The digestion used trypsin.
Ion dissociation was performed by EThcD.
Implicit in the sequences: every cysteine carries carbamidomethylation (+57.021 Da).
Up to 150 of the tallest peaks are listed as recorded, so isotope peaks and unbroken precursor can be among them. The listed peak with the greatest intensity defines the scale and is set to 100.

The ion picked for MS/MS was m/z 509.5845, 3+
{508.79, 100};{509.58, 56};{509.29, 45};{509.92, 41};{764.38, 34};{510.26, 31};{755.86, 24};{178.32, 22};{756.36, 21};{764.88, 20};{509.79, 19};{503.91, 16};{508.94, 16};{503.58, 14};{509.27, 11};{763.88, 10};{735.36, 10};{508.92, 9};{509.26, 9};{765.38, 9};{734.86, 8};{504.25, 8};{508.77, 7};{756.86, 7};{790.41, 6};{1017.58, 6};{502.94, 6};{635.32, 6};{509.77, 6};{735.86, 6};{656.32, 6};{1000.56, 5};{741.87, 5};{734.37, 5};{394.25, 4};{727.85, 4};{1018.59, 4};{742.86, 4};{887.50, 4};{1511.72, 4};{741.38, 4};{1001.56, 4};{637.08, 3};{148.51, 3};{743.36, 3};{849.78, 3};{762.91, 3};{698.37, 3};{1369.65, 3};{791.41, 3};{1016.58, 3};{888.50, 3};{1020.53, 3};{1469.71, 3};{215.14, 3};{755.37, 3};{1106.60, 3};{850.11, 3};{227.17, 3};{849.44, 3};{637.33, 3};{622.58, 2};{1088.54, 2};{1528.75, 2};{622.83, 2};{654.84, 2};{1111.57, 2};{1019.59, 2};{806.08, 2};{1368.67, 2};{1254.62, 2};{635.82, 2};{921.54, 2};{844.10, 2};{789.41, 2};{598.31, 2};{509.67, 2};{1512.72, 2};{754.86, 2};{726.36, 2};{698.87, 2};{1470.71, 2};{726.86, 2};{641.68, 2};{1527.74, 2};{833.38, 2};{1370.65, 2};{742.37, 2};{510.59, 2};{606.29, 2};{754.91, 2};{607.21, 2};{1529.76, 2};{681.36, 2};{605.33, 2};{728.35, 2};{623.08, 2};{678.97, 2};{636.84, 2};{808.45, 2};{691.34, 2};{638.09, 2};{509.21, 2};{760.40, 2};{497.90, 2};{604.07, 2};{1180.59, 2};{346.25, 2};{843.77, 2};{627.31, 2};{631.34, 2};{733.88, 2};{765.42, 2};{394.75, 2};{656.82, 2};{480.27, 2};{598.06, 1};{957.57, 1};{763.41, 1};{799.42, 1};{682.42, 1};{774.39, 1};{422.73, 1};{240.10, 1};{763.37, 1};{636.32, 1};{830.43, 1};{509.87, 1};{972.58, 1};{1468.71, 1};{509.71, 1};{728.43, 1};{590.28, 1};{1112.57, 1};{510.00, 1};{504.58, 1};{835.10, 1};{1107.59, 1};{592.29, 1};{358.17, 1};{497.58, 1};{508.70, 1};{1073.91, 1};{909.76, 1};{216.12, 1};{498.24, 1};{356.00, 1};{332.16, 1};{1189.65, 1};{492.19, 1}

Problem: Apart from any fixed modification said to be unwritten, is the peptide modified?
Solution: No reportable modification.

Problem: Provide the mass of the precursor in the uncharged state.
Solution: M = (m/z − 1.00728) × 3 = 1525.732 Da.

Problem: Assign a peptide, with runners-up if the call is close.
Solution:
1. EQGCDLIVVGSHGR 99%

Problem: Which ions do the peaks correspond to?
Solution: 509.58 (parent(3+)), 503.91 (parent-18(3+)+i), 503.58 (parent-18(3+)), 763.88 (parent(2+)), 504.25 (parent-18(3+)+2i), 635.32 (y12(2+)), 1369.65 (c13), 1088.54 (c10), 1254.62 (z12+1), 635.82 (y12(2+)+i), 921.54 (z9), 833.38 (c7), 1370.65 (c13+i), 607.21 (c5), 808.45 (z8), 691.34 (z13(2+)), 627.31 (z12(2+)), 240.10 (b2-18), 636.32 (y12(2+)+2i), 504.58 (parent-18(3+)+3i), 216.12 (z2), 498.24 (z5+1), 332.16 (c3), 492.19 (c4)

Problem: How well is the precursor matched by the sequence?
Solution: The mass error is +0.6 ppm, as the calculated m/z is 509.5842.

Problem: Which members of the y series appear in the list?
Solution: y12.

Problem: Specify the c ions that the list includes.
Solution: c3, c4, c5, c7, c10 and c13.

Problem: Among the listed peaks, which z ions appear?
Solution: z2, z8, z9, z12 and z13.